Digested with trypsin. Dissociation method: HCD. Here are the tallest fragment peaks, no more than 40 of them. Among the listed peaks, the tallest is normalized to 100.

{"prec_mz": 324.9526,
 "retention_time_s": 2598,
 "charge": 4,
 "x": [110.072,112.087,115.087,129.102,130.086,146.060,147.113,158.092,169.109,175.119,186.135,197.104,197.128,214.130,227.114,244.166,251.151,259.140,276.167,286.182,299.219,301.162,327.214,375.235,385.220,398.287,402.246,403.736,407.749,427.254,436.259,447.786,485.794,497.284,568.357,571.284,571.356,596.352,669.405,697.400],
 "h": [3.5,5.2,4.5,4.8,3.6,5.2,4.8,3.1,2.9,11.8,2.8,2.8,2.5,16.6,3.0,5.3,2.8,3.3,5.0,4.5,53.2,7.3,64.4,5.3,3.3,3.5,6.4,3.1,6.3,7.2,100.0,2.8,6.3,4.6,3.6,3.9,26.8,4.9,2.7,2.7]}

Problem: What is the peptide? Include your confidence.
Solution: RGLVGSRPVVTR
Estimated probability: 99%

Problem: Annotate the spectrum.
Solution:
  436.259 y8^2+
  327.214 b3
  299.219 a3
  571.356 y5
  214.130 b2
  175.119 y1
  301.162 internal-GSR
  427.254 y8-18^2+
  407.749 y7^2+
  485.794 y9^2+
  375.235 y3
  112.087 immonium R-17
  276.167 y2
  286.182 y5^2+
  259.140 y2-17
  158.092 y1-17
  403.736 b8-17^2+
  197.104 b2-17
  186.135 a2
  197.128 internal-PV

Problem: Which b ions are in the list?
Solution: b2 and b3.